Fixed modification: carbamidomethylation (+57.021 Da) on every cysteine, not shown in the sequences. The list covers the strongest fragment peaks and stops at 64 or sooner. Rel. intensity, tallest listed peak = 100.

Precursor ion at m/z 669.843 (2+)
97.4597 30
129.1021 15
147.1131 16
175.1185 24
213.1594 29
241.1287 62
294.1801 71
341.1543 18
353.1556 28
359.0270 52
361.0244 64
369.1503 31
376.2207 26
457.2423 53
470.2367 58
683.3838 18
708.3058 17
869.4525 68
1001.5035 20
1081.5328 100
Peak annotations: 175.1185 y1 +R; 683.3838 y5; 869.4525 y7 +GE; 1081.5328 y9 +PD; 470.2367 b4; 1001.5035 b9; 241.1287 b2-NH3
Proposed peptides:
#1 TRPDGEVFVYR - 0.99
Modifications: none | Monoisotopic mass: 1337.6728 Da | Bond coverage: 5 of 10 | Protein match: Plastid lipid-associated protein/fibrillin conserved domain-containing protein (CHLRE_03g197650v5, A0A2K3DYR0) | Protein positions: 252-262

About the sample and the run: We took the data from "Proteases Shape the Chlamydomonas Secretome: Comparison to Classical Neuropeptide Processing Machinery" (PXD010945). The sample was obtained from Chlamydomonas reinhardtii. Conditions of this sample: material: soluble secretome of mating gametes; extract: SDS-PAGE gel slice, tryptic digest. The proteins had been digested by trypsin. Run on Orbitrap Fusion.